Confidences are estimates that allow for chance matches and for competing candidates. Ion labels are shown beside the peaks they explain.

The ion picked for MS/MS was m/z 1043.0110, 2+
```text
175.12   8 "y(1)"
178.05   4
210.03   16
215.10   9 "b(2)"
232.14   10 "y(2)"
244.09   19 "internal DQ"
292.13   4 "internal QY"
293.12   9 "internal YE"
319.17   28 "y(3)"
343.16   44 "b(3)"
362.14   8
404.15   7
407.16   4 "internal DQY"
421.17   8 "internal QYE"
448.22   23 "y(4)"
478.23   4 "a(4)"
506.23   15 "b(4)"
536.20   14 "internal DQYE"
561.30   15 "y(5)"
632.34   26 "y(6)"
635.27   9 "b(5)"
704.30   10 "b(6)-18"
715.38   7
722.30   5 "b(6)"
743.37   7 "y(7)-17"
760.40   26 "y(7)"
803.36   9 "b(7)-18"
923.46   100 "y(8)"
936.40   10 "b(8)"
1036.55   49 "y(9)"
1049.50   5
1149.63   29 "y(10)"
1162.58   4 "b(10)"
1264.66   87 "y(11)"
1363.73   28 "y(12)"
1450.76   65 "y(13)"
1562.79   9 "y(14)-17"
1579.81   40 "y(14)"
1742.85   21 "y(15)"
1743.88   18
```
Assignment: VDQYESVDLIYQALESGR
Confidence: 99%
Competing matches: none
Mods: none
Order taken from the database: V1-D2

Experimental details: The protease used was trypsin. Instrument of acquisition: Q Exactive.